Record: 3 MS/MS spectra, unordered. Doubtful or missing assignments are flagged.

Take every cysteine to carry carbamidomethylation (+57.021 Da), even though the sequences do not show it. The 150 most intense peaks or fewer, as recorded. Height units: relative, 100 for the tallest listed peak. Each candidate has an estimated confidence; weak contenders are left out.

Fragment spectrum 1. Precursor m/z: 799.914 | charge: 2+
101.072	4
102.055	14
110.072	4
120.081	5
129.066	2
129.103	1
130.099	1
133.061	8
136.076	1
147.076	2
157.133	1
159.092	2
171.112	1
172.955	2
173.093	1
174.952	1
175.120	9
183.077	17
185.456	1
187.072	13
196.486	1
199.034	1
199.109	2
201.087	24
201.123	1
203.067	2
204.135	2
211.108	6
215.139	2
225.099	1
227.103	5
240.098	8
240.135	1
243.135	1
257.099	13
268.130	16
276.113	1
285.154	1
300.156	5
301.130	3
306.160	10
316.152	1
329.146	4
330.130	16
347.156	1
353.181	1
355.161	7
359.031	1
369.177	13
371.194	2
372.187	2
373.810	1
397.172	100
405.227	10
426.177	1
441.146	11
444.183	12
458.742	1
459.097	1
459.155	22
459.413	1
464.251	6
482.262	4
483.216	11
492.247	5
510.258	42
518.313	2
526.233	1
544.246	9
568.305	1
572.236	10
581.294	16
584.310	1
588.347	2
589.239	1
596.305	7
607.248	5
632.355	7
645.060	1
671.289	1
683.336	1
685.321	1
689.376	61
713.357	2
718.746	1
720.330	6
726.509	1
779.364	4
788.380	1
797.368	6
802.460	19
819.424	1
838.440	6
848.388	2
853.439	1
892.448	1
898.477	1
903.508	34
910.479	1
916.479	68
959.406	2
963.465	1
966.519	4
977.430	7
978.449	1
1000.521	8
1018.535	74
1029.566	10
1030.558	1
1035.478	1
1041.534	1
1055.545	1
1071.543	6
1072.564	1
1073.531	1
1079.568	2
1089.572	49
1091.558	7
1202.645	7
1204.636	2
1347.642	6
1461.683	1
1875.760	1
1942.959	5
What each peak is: 175.120 y1, 306.160 y2, 405.227 y3, 518.313 y4, 632.355 y5, 689.376 y6, 802.460 y7, 903.508 y8, 1018.535 y9, 1089.572 y10, 1202.645 y11, 211.108 b2, 268.130 b3, 397.172 b4, 510.258 b5, 581.294 b6, 797.368 b8, 1000.521 y9-H2O, 492.247 b5-H2O, 779.364 b8-H2O, 892.448 b9-H2O, 240.135 a3, 369.177 a4, 482.262 a5, 171.112 int(LG), 187.072 int(GE), 215.139 int(TL), 243.135 int(EL), 285.154 int(LGN), 300.156 int(GEL), 371.194 int(GELA), 102.055 immonium E
Proposed sequence: LN(-nh3)GELADTLGNLVMR (0.70)

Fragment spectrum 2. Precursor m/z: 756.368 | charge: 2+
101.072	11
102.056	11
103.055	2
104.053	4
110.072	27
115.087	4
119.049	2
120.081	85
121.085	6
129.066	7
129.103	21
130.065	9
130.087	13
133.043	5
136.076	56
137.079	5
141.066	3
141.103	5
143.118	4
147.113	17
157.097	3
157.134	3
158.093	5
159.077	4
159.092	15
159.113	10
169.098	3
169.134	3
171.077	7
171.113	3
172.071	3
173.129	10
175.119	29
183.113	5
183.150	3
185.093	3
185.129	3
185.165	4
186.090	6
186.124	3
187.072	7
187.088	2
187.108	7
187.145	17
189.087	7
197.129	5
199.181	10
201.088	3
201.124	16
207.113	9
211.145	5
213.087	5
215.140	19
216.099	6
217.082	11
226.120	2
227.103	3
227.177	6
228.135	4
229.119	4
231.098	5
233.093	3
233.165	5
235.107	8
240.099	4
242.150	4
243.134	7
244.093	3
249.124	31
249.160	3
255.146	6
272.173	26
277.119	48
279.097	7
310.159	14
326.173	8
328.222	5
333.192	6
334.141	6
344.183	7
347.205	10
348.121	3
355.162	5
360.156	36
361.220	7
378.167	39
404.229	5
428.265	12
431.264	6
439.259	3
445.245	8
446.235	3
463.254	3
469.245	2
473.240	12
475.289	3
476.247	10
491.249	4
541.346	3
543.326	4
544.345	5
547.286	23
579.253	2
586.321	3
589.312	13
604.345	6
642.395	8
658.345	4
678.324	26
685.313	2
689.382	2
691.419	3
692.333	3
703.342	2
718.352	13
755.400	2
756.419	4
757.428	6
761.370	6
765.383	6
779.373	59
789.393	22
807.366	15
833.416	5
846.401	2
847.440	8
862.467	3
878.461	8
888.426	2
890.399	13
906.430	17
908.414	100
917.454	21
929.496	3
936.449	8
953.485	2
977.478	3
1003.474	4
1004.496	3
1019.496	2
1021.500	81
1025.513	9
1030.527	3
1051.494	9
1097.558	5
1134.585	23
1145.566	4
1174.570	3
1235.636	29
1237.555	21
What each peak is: 175.119 y1, 347.205 y3, 476.247 y4, 547.286 y5, 678.324 y6, 779.373 y7, 908.414 y8, 1021.500 y9, 1134.585 y10, 1235.636 y11, 277.119 b2, 378.167 b3, 491.249 b4, 158.093 y1-NH3, 890.399 y8-H2O, 360.156 b3-H2O, 473.240 b4-H2O, 586.321 b5-H2O, 249.124 a2, 463.254 a4, 187.145 int(TL-CO), 197.129 int(TL-H2O), 199.181 int(LL-CO), 201.088 int(AE), 213.087 int(ET-H2O), 215.140 int(TL), 227.177 int(LL), 231.098 int(ET), 243.134 int(LE), 326.173 int(ETL-H2O), 328.222 int(TLL), 344.183 int(ETL), 102.056 immonium E, 104.053 immonium M, 120.081 immonium F, 121.085 immonium F isotope
Proposed sequence: FETLLETMAETAR (0.90)
Theoretical neutral mass: 1510.7337 Da
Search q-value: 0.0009
Source protein: Golgi SNARE protein-like (Tb11.01.2030, Q383Q2)
Taxon: Trypanosoma brucei

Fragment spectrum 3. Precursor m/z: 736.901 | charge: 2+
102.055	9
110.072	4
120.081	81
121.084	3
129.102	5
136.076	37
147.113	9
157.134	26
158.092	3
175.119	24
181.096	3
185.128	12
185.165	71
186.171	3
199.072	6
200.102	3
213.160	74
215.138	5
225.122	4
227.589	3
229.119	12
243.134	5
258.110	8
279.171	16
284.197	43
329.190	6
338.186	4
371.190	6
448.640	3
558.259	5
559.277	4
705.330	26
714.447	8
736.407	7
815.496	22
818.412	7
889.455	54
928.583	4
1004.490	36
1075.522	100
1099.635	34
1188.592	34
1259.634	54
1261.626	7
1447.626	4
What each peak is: 175.119 y1, 338.186 y2, 558.259 y4, 705.330 y5, 818.412 y6, 889.455 y7, 1004.490 y8, 1075.522 y9, 1188.592 y10, 1259.634 y11, 213.160 b2, 284.197 b3, 158.092 y1-NH3, 185.165 a2, 157.134 int(AI-CO), 185.128 int(AI), 258.110 int(ADA), 371.190 int(AIAD), 120.081 immonium F, 136.076 immonium Y, 121.084 immonium F isotope, 186.171 a2 isotope
Proposed sequence: LVAIADALFGYYR as its M+1 isotope (0.99)
Theoretical neutral mass: 1470.7871 Da
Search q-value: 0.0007
Source protein: Eukaryotic translation initiation factor 3 subunit 8, putative (Tb10.6k15.2220, Q38AD5)
Taxon: Trypanosoma brucei

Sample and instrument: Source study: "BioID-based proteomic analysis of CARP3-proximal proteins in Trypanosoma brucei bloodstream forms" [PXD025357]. Organism: Trypanosoma brucei. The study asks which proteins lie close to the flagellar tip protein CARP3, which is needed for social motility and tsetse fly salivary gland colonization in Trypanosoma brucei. Digestion: trypsin. Tandem mass spectra were obtained on Q Exactive. Note that fragments of known charge are reported as if singly charged.